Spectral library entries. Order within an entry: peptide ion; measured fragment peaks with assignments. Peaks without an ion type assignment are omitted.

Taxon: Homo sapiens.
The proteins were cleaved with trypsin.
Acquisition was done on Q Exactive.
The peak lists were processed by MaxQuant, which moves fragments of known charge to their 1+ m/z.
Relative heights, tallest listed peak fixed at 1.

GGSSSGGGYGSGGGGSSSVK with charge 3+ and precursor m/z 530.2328
115.051 (0.28) b2
129.103 (1.00) y1-H2O
130.087 (0.25) y1-NH3
136.076 (0.59) Y immonium
147.113 (0.30) y1
172.072 (0.05) int. GGG
174.088 (0.04) a3
184.072 (0.13) b3-H2O
202.083 (0.13) b3
271.104 (0.05) b4-H2O
333.213 (0.06) y3
358.135 (0.06) b5-H2O
420.244 (0.05) y4
507.282 (0.07) y5
564.300 (0.18) y6
603.312 (0.11) y7-H2O
621.321 (0.22) y7
660.329 (0.04) y8-H2O
678.343 (0.26) y8
735.364 (0.31) y9
822.391 (0.07) y10
861.406 (0.22) y11-H2O
879.420 (0.11) y11
1138.519 (0.05) y14-H2O
Conf.: firm, 99%

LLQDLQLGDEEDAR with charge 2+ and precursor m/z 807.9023
101.072 (0.39) Q immonium
143.118 (0.04) int. LG-CO
158.093 (0.06) y1-NH3
171.113 (0.04) int. LG
175.120 (0.24) y1
199.181 (0.53) a2
201.124 (0.07) int. DL-CO
216.098 (0.06) int. QD-CO
227.176 (0.27) b2
229.118 (0.12) int. DL
242.151 (0.21) int. LQ
244.094 (0.34) int. QD
246.157 (0.75) y2
355.234 (0.11) b3
357.178 (0.46) int. LQD
361.184 (0.09) y3
442.267 (0.04) a4
452.253 (0.04) b4-H2O
453.236 (0.05) b4-NH3
470.262 (0.32) b4
485.237 (0.06) int. QDLQ
490.226 (0.09) y4
555.351 (0.04) a5
583.346 (0.07) b5
601.261 (0.03) y5-H2O
619.269 (0.34) y5
734.297 (0.13) y6
791.317 (1.00) y7
904.402 (0.74) y8
1014.448 (0.09) y9-H2O
1015.437 (0.28) y9-NH3
1032.459 (0.27) y9
1145.543 (0.20) y10
1260.573 (0.24) y11
1370.620 (0.13) y12-H2O
1371.603 (0.04) y12-NH3
1388.621 (0.03) y12
Conf.: firm, 99%